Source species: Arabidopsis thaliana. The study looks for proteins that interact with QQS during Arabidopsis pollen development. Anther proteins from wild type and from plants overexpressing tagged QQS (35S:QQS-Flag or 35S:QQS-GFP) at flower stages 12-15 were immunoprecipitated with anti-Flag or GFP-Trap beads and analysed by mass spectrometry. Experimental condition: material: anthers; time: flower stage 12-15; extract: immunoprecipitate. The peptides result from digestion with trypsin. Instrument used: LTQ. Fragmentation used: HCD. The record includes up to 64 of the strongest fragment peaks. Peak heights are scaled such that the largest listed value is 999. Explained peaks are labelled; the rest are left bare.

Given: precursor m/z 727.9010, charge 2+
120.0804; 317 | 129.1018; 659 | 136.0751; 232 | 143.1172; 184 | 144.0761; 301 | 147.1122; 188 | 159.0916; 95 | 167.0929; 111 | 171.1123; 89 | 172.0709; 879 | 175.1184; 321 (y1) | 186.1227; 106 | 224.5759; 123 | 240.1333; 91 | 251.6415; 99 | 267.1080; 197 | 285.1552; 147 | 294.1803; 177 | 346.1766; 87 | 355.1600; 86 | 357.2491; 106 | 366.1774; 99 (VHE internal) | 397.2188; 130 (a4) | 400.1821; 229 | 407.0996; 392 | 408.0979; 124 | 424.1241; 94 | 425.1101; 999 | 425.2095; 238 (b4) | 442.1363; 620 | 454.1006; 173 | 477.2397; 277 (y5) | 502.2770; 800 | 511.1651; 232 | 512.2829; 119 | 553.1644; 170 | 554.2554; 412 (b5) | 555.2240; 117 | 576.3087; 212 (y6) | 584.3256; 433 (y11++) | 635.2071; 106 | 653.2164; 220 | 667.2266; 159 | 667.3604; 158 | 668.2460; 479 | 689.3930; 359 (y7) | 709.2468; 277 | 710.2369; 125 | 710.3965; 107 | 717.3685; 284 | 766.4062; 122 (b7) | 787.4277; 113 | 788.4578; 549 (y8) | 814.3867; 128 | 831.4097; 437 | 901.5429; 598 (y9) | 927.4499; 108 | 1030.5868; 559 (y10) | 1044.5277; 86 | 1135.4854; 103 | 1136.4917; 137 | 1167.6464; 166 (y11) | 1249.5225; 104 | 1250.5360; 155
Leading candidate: STVHEIVLVGGSTR
Confidence: almost certain
Calculated monoisotopic mass: 1453.7889 Da | Species: Arabidopsis thaliana | Measured neutral mass: 1453.787 Da | Stretches of unproven order: S1-V3, G10-T13